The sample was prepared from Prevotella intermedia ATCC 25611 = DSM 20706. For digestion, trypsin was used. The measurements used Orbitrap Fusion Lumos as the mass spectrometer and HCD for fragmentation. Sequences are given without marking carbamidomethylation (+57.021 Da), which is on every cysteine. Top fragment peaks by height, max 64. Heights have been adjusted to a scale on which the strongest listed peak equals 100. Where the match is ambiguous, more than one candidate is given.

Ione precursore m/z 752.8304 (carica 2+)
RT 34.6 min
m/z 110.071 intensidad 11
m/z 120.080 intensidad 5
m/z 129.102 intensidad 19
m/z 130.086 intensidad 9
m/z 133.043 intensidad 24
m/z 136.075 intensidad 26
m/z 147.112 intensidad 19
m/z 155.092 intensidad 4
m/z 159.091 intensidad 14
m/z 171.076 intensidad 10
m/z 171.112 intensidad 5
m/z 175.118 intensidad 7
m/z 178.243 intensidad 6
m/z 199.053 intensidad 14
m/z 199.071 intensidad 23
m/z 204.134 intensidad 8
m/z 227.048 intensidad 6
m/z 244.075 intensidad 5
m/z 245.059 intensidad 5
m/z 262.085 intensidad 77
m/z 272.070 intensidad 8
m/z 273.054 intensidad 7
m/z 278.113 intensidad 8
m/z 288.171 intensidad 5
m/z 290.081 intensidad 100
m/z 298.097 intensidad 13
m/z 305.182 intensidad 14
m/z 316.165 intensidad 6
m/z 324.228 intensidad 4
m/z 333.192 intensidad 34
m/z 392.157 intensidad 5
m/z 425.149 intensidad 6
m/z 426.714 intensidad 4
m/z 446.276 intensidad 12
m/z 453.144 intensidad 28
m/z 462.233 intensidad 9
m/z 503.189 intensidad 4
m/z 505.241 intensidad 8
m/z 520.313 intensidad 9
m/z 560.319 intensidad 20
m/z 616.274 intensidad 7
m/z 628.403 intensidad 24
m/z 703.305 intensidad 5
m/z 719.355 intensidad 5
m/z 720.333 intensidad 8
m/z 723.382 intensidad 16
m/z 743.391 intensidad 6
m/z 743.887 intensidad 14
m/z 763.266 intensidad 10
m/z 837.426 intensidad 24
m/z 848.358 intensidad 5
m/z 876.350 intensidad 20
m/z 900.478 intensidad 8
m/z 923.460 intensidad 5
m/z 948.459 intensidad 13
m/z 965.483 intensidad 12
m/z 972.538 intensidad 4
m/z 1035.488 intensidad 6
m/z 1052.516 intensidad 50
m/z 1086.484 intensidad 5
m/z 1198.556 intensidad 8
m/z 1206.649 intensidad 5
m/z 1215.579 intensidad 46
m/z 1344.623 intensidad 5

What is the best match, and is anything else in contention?
CEYSQNYNLWK
P(correct): 0.99

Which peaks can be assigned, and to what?
y1-H2O at 129.102; y1-NH3 at 130.086; a1 at 133.043; Imm-Y at 136.075; y1 at 147.112; Imm-W at 159.091; a2 at 262.085; b2-H2O at 272.070; int(NY) at 278.113; b2 at 290.081; y2-NH3 at 316.165; y2 at 333.192; int(NYN) at 392.157; a3 at 425.149; y3 at 446.276; b3 at 453.144; int(NYNL) at 505.241; y4 at 560.319; y5 at 723.382; y6 at 837.426; y7-NH3 at 948.459; y7 at 965.483; y8-NH3 at 1035.488; y8 at 1052.516; y9-NH3 at 1198.556; y9 at 1215.579; y10 at 1344.623